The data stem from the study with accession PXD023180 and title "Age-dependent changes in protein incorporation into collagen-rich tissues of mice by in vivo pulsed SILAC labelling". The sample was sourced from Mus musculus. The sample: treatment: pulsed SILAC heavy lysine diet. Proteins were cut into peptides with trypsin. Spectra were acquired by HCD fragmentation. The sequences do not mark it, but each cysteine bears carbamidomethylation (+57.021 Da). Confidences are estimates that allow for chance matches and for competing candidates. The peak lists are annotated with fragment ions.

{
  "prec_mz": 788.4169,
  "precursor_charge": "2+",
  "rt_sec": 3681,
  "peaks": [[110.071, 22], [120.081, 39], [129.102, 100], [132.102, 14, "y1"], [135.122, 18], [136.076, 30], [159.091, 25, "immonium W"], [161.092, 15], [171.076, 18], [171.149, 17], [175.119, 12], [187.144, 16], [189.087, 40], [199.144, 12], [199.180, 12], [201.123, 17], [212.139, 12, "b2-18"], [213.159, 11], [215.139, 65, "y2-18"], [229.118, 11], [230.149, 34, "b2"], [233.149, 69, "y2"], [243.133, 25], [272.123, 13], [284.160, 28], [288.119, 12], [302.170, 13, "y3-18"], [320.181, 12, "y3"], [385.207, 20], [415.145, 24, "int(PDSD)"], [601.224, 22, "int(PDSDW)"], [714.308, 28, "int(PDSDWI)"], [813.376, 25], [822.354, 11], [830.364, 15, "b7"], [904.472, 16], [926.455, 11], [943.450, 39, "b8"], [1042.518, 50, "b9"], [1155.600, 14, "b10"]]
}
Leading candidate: TKPDSDWIVITSTL (prob. 99%)
Monoisotopic mass: 1574.8192 Da; Error: +0.0 ppm; Explained intensity: 44%; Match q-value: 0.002; Source protein: Titin (Ttn, A2ASS6); Location: 16633-16646; Observed mass: 1574.819 Da; Specificity: one end was not made by the enzyme; Stretches of unproven order: T1-K2, P3-W7